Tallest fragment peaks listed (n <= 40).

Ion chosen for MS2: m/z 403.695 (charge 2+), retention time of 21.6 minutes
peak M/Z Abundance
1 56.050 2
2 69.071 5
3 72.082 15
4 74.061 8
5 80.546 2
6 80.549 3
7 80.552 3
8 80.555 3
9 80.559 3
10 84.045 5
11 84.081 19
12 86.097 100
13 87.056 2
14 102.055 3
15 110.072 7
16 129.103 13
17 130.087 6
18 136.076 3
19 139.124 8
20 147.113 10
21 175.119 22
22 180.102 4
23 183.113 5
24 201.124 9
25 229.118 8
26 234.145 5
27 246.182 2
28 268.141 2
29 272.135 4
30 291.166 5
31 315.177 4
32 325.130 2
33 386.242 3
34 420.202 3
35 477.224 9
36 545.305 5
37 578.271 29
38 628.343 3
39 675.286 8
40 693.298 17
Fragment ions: y1 175.12; y3 420.20; y4 477.22; y5 578.27; y6 693.30; b2 229.12; y2-NH3 272.14; y6-H2O 675.29; a2 201.12; immonium T 74.06; immonium L/I 86.10; immonium N 87.06
Possible identities: {"IDTGMNR": "98%"}
Modified residues: none
Formula: C31H55N11O12S
Theoretical neutral mass: 805.3752 Da
Share of listed intensity explained: 59%
Backbone bonds with an ion: 5 of 6
Precursor neutral mass: 805.375 Da
Order taken from the database: M5-N6

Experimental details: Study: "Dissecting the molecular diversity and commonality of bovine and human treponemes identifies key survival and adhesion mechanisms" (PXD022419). Recorded for this sample: organism: Treponema phagedenis; material: cell pellet. Proteolysis: trypsin. The measurements were made on Q Exactive.